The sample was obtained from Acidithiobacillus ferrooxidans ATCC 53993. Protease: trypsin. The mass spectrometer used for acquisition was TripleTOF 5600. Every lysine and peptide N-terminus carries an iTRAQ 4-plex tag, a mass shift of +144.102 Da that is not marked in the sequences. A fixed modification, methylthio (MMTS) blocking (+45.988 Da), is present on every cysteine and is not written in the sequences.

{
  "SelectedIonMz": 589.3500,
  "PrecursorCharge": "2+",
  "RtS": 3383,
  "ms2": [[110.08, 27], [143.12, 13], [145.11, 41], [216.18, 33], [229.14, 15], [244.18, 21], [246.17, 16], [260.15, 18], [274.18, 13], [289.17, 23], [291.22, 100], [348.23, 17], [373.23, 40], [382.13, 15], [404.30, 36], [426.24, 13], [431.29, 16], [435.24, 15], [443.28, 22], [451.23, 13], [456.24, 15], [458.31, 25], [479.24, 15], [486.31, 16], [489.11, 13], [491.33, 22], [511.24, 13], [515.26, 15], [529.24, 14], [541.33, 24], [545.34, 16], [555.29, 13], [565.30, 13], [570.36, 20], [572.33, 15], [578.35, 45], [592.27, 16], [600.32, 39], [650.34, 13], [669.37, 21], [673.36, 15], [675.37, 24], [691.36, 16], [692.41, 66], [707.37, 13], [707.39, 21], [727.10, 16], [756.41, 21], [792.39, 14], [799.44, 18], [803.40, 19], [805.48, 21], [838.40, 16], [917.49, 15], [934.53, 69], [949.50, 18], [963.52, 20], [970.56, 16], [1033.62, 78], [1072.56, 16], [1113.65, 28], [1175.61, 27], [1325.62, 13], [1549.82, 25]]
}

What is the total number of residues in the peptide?
8 residues in total.

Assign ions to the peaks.
y(1) at 291.22, y(2) at 404.30, y(3) at 491.33, y(5) at 692.41, y(6) at 805.48, y(7) at 934.53, b(2) at 373.23, b(3) at 486.31, y(5)-NH3 at 675.37, y(7)-NH3 at 917.49, b(5)-H2O at 669.37, b(6)-H2O at 756.41, a(3) at 458.31

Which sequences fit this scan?
VEINSSIK (confidence 0.99)

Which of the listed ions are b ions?
b2 and b3.